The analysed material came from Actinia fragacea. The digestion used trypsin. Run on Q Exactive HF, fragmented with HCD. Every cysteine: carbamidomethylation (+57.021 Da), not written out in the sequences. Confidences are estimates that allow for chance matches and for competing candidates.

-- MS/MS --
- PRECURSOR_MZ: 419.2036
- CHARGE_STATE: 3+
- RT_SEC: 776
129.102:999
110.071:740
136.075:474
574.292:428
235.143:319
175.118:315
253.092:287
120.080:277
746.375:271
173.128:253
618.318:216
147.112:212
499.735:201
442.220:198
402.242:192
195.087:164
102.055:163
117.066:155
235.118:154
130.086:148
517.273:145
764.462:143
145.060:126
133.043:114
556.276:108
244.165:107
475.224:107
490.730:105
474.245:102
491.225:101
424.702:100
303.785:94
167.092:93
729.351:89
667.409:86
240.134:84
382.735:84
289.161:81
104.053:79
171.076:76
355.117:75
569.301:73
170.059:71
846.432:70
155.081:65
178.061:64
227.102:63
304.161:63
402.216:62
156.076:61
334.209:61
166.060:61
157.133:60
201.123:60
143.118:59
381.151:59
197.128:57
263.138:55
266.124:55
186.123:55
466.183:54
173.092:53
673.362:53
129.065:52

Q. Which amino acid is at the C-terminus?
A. Residue: arginine (R).

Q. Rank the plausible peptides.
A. GSIDHQTDLNR
P(correct): 99%
Competing matches: n/a

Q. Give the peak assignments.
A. 110.071: immonium H, 117.066: a2, 145.060: b2, 175.118: y1, 240.134: b3-H2O, 289.161: y2, 381.151: int DHQ, 402.242: y3, 442.220: y7++, 475.224: b9-H2O++, 490.730: y8-H2O++, 491.225: y8-NH3++, 499.735: y8++, 517.273: y4, 556.276: y9++, 618.318: y5, 729.351: y6-NH3, 746.375: y6